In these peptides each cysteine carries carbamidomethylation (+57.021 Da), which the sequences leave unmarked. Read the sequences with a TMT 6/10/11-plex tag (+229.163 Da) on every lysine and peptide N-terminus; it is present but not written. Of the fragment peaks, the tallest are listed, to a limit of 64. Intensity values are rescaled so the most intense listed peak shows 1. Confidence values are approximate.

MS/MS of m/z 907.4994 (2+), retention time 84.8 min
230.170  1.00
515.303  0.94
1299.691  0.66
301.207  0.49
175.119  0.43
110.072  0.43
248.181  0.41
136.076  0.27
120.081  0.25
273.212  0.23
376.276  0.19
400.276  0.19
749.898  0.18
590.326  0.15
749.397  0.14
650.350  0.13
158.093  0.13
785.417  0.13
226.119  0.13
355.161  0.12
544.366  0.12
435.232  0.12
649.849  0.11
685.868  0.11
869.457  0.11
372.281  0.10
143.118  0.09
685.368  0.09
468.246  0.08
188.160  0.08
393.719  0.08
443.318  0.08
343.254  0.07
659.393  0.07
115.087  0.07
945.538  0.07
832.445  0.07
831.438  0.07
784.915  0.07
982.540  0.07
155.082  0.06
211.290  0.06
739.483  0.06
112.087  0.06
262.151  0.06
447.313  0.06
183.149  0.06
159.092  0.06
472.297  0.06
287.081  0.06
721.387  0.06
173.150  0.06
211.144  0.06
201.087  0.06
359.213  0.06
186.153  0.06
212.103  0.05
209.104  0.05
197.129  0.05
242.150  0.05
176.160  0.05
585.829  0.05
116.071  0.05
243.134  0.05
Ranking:
- AVDPQELIEAVSSAR (secure, 99%)
Mods: only the fixed ones; Error: +3.2 ppm; Intensity explained: 52%; Cleavages seen: 7 of 14; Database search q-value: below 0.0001
Fragment ions:
intact tag 230.17
b(3) 515.30
y(12) 1299.69
b(1) 301.21
y(1) 175.12
a(1) 273.21
b(2) 400.28
y(6) 590.33
y(12)^2 650.35
y(1)-NH3 158.09
int. PQE 355.16
b(6) 869.46
a(2) 372.28
int. PQEL 468.25
y(9) 945.54
y(8) 832.45
b(7) 982.54
Imm-R-NH3 112.09

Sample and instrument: The sample derives from Synechococcus elongatus PCC 7942 = FACHB-805. Proteomic analysis of a Synechococcus elongatus PCC 7942 strain engineered for inducible sucrose secretion, to see how sucrose export changes the proteome. Samples were TMT-labelled and pooled, so the single run holds several conditions mixed together. Recorded for this sample: strain: PCC 7942. Cleaved with trypsin. MS used: Q Exactive HF.